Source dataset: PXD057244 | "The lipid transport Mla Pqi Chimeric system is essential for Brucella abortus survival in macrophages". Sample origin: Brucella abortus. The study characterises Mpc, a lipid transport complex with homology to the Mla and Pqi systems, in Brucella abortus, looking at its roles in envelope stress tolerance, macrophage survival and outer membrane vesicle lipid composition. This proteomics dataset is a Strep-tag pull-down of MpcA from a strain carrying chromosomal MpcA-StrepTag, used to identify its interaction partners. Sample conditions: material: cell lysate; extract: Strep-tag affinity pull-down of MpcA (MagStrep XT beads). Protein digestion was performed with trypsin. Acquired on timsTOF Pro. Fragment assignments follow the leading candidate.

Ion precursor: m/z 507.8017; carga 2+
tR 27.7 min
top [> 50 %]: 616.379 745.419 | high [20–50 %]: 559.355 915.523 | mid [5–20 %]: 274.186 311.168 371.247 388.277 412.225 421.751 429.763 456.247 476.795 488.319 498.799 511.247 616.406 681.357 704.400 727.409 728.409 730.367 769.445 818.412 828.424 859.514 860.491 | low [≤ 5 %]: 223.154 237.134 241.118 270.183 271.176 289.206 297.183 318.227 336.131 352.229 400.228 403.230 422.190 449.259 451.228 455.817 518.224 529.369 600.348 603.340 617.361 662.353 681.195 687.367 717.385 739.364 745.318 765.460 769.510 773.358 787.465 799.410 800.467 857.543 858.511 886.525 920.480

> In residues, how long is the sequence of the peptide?
It contains 10 residues.

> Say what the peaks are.
274.186 y2; 488.319 y4; 559.355 y5; 616.379 y6; 745.419 y7; 858.511 y8; 429.763 y8^2; 915.523 y9; 270.183 b3; 456.247 b5; 271.176 y5-H2O^2; 727.409 y7-H2O; 449.259 y9-H2O^2; 498.799 prec-H2O^2

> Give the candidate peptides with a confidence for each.
VGIEGATIVR (99%)

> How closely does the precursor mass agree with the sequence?
m/z (calc) = 507.8007; error = +1.9 ppm.

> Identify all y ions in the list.
y2, y4, y5, y6, y7, y8 and y9.

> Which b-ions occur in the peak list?
b3 and b5.